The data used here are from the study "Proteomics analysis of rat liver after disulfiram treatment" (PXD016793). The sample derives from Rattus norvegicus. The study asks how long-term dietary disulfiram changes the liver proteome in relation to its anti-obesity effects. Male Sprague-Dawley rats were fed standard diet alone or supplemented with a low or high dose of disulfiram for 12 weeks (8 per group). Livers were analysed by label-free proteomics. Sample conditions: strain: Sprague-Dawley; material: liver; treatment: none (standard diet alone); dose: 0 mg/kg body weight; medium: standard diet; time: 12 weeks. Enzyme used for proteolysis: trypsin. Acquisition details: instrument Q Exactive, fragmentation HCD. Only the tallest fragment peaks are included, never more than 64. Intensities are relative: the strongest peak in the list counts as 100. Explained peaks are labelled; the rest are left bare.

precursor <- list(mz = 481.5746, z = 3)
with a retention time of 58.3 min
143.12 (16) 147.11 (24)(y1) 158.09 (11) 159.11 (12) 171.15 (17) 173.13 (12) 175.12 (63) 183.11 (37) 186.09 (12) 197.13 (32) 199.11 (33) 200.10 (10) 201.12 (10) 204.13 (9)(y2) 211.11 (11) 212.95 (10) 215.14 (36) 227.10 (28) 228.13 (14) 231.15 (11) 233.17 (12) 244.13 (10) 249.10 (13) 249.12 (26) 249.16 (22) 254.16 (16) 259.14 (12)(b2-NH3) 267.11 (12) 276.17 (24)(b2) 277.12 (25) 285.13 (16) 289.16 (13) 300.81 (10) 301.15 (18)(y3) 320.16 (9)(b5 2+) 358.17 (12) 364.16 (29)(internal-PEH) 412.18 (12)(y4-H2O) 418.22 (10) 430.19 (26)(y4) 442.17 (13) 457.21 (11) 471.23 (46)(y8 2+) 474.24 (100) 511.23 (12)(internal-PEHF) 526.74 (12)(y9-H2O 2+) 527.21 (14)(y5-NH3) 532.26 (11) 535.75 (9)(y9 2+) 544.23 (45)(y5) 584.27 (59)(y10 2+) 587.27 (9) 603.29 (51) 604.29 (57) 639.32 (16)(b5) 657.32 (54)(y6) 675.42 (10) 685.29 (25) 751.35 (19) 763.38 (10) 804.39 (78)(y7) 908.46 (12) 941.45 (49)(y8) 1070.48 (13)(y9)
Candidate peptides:
#1 FKPEHFLNEN[Ammonia-loss]GK, 0.70
Precursor neutral mass: 1441.702 Da